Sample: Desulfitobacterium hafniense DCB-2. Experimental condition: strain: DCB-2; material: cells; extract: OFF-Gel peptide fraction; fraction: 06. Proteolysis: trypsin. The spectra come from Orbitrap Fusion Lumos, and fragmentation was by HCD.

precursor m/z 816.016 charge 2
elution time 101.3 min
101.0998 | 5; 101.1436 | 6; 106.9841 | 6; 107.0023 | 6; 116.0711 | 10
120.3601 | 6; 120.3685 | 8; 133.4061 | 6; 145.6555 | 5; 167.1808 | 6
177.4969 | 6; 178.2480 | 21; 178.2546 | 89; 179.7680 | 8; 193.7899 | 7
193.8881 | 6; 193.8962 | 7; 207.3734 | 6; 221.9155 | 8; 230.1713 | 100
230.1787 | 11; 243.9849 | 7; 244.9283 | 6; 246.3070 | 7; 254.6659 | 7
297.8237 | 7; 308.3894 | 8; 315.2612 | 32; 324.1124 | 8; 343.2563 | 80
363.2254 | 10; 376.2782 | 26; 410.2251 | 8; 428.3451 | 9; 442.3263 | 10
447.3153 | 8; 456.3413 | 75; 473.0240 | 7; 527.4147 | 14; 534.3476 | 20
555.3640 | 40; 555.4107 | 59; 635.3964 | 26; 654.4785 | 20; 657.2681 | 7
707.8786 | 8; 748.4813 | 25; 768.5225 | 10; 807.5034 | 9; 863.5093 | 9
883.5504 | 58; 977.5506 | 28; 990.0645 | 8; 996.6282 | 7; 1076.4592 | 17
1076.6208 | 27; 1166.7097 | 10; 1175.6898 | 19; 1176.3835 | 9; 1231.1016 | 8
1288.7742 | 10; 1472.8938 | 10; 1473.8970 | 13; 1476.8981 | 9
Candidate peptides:
1) (tmt)-LLVVNDITSAK(tmt) (confident, 99%)
Modifications: a TMT 6/10/11-plex tag on the N-terminus and a TMT 6/10/11-plex tag on K11 | Elemental formula: C68[13C]8H133N15[15N]2O21 | Calculated monoisotopic mass: 1630.0071 Da | Share of listed intensity explained: 60% | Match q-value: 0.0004 | Neutral mass: 1630.017 Da
Assignments: cleaved tag at 230.1713; b1 at 343.2563; b2 at 456.3413; b3 at 555.4107; b6 at 883.5504; a1 at 315.2612; y7 at 977.5506; y8 at 1076.6208; y4 at 635.3964; y1 at 376.2782; y5 at 748.4813; y3 at 534.3476; b4 at 654.4785; y9 at 1175.6898; a3 at 527.4147; b9-H2O at 1166.7097; y10 at 1288.7742; b5 at 768.5225; y6 at 863.5093; prec-NH3++ at 807.5034; a2 at 428.3451; y2 at 447.3153; b7 at 996.6282